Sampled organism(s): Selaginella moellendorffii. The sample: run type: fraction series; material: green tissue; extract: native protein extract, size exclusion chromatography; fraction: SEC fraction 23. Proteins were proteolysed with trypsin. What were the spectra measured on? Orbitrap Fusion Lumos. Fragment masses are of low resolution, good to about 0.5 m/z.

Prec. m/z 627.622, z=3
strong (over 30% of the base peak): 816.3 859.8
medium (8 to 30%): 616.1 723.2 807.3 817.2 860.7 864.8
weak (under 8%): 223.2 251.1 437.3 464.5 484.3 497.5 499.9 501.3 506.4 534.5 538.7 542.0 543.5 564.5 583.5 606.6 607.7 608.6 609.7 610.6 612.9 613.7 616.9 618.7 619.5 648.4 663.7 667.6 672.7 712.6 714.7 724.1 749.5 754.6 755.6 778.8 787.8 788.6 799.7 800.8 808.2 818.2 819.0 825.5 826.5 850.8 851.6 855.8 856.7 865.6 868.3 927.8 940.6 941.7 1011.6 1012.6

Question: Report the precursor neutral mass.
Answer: 1879.844 Da, i.e. (m/z − 1.00728) × 3.

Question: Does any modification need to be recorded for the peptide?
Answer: No modification to report.

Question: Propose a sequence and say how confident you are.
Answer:
- YSGETESAEGASESLHVK	99%

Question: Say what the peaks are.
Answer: [(583.5, "y5"), (799.7, "y7"), (927.8, "y9"), (672.7, "y13^2"), (723.2, "y14^2"), (787.8, "y15^2"), (816.3, "y16^2"), (859.8, "y17^2"), (251.1, "b2"), (754.6, "b7"), (825.5, "b8"), (1011.6, "b10"), (223.2, "a2"), (807.3, "y16-18^2 or b8-18"), (755.6, "b7 M+1"), (800.8, "y7 M+1"), (826.5, "b8 M+1"), (1012.6, "b10 M+1")]

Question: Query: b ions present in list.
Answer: b2, b7, b8 and b10.

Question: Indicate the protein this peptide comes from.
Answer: Fructose-bisphosphate aldolase (SELMODRAFT_176914, D8S4U1), residues 337 to 354 (not unique: other genes encoding it, 1).